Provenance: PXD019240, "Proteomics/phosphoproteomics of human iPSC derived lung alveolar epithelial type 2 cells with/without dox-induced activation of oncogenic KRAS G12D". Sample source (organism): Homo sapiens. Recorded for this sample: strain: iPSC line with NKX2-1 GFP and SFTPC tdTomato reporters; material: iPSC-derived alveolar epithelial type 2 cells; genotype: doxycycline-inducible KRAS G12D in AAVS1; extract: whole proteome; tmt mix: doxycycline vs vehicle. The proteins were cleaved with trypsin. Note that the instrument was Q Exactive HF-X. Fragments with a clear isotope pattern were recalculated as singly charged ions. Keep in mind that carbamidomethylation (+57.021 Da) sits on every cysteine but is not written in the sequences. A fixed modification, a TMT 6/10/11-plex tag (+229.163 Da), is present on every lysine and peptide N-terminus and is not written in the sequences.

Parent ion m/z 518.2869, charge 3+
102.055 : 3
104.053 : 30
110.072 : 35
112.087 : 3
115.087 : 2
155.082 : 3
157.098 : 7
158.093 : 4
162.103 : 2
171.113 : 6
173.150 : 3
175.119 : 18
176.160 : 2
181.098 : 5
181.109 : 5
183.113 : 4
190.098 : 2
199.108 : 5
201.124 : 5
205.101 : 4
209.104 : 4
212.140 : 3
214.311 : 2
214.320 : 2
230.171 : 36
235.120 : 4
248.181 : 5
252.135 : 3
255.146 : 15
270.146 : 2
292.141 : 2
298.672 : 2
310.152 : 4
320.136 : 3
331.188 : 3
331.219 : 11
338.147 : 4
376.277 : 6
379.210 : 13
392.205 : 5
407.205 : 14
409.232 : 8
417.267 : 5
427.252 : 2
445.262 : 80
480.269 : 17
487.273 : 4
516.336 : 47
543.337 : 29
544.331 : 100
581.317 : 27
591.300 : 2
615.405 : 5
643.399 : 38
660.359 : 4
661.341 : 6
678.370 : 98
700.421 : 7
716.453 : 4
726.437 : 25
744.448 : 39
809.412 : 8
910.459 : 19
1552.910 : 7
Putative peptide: TNVVTMPTAHPR
Confidence: firm, 99%
Modifications: only the fixed ones
Molecular formula: C64[13C]4H114N19[15N]O19S
Calculated monoisotopic mass: 1551.8394 Da
Bonds covered: 10 of 11
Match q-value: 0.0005
Species: Homo sapiens
Observed mass: 1551.839 Da
Residues whose order the peaks leave open: H10-P11
Peak labels:
102.055 : 3 ?
104.053 : 30 imm M
110.072 : 35 imm H
112.087 : 3 imm R-NH3
115.087 : 2 ?
155.082 : 3 ?
157.098 : 7 ?
158.093 : 4 y1-NH3
162.103 : 2 ?
171.113 : 6 int(PT-CO)
173.150 : 3 ?
175.119 : 18 y1
176.160 : 2 ?
181.098 : 5 int(PT-H2O)
181.109 : 5 int(AH-CO)
183.113 : 4 int(VT-H2O)
190.098 : 2 ?
199.108 : 5 int(PT)
201.124 : 5 int(VT)
205.101 : 4 ?
209.104 : 4 int(AH)
212.140 : 3 ?
214.311 : 2 ?
214.320 : 2 ?
230.171 : 36 whole tag
235.120 : 4 int(HP)
248.181 : 5 ?
252.135 : 3 int(PTA-H2O)
255.146 : 15 y2-NH3
270.146 : 2 int(PTA)
292.141 : 2 int(TAH-H2O)
298.672 : 2 ?
310.152 : 4 int(TAH)
320.136 : 3 ?
331.188 : 3 ?
331.219 : 11 b1
338.147 : 4 ?
376.277 : 6 ?
379.210 : 13 ?
392.205 : 5 y3-NH3
407.205 : 14 int(PTAH)
409.232 : 8 y3
417.267 : 5 a2
427.252 : 2 b2-H2O
445.262 : 80 b2
480.269 : 17 y4
487.273 : 4 ?
516.336 : 47 a3
543.337 : 29 ?
544.331 : 100 b3
581.317 : 27 y5
591.300 : 2 ?
615.405 : 5 a4
643.399 : 38 b4
660.359 : 4 y6-H2O
661.341 : 6 y6-NH3
678.370 : 98 y6
700.421 : 7 ?
716.453 : 4 a5
726.437 : 25 b5-H2O
744.448 : 39 b5
809.412 : 8 y7
910.459 : 19 y8
1552.910 : 7 ?